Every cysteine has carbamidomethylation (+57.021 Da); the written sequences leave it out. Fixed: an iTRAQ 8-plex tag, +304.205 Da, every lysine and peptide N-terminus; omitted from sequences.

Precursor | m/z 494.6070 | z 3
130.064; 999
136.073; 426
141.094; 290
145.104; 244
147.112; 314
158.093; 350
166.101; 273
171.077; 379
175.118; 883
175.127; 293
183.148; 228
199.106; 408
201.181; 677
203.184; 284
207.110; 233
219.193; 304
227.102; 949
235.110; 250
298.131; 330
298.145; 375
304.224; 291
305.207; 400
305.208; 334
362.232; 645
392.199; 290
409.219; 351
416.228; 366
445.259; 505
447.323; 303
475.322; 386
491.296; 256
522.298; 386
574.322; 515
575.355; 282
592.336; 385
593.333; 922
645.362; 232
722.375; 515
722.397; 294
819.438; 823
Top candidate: WTAPEAIAYR 99%
Modified residues: only the fixed ones
Molecular formula: C62[13C]7H104N17[15N]O18
Error: +0.7 ppm
Measured neutral mass: 1480.799 Da
Order taken from the database: A8-Y9
Marked peaks:
m/z 175.118: y1
m/z 409.219: y3
m/z 522.298: y4
m/z 593.333: y5
m/z 722.375: y6
m/z 819.438: y7
m/z 491.296: b1
m/z 592.336: b2
m/z 158.093: y1-NH3
m/z 392.199: y3-NH3
m/z 574.322: b2-H2O
m/z 645.362: b3-H2O
m/z 136.073: immonium Y
m/z 305.208: tag ion

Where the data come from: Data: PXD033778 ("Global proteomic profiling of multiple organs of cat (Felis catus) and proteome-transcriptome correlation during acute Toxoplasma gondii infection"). Sample source (organism): Felis catus. Conditions of this sample: time: 7 days post-infection. Digestion enzyme: trypsin. Source instrument: TripleTOF 5600.